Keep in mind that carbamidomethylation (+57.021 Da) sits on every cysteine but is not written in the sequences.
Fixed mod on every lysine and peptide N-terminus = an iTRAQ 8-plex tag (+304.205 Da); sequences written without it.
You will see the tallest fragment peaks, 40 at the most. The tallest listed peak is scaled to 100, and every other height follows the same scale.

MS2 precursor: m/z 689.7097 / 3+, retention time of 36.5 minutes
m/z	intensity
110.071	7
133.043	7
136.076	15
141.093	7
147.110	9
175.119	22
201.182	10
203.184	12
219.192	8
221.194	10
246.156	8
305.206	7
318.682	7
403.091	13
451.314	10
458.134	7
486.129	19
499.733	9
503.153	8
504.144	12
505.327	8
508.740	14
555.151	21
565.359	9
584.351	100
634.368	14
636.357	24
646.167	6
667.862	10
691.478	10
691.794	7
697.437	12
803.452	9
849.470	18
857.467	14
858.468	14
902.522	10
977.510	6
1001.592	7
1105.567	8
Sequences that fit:
1) TVELDDQLGGVPVQHR, probability 90%
PTMs: only the fixed ones
Theoretical neutral mass: 2066.1063 Da
Mass error: +0.5 ppm
Protein match: Gelsolin (C7M84_011321, A0A3R7MUZ7)
Location: 67-82
Species: Penaeus vannamei
Precursor neutral mass: 2066.107 Da
Residues whose order the peaks leave open: T1-V2, L4-D6, G9-V11, P12-H15
Interpreted peaks:
175.12	y1
636.36	y5
318.68	y5^2
849.47	y8
505.33	b2
634.37	b3
977.51	b6
1105.57	b7
110.07	immonium H

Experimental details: The sample comes from Penaeus vannamei. Conditions of this sample: material: hepatopancreas; treatment: white spot syndrome virus infection; time: 12 h post infection. Enzyme: trypsin. Recorded on Q Exactive HF.